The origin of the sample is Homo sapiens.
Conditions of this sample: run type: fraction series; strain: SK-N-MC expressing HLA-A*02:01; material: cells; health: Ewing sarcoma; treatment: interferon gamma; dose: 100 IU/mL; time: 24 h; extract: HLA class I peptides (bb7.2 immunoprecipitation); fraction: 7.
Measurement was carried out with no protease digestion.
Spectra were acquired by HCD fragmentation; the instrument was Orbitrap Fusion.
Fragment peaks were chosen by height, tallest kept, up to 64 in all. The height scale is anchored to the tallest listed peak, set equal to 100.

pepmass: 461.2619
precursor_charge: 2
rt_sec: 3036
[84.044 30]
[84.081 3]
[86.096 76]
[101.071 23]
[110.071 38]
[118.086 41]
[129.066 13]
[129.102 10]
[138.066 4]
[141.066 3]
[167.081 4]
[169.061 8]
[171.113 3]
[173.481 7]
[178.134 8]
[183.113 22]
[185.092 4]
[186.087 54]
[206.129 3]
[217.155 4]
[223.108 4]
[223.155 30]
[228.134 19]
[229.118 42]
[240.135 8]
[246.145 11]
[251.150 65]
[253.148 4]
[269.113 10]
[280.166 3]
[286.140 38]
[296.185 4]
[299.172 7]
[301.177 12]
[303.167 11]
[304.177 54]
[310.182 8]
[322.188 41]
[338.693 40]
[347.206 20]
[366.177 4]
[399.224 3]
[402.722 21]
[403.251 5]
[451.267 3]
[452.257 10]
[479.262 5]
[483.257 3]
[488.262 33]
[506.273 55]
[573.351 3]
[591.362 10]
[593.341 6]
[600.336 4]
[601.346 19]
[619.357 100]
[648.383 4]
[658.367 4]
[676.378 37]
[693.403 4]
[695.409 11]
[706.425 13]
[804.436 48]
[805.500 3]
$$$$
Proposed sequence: HLSLPAGQV
Probability correct: 0.99
Molecular formula: C41H68N12O12
Monoisotopic mass: 920.5080 Da
Precursor error: +1.4 ppm
Bonds covered: 5 of 8
Protein match: Hyccin 2 (HYCC2, Q8IXS8)
Organism: Homo sapiens
Stretches of unproven order: H1-L2, S3-L4, P5-A6
Assigned peaks: 84.04 [Imm-Q-NH3], 86.10 [Imm-L/I], 101.07 [Imm-Q], 110.07 [Imm-H], 118.09 [y1], 129.07 [int. AG], 186.09 [int. GQ], 223.16 [a2], 228.13 [y2-H2O], 229.12 [y2-NH3], 246.15 [y2], 251.15 [b2], 286.14 [y3-NH3], 301.18 [b6-H2O++], 303.17 [y3], 310.18 [b6++], 338.69 [b7++], 402.72 [b8++], 451.27 [b4], 452.26 [prec-H2O++], 591.36 [a6], 601.35 [b6-H2O], 619.36 [b6], 648.38 [a7], 658.37 [b7-H2O], 676.38 [b7], 804.44 [b8]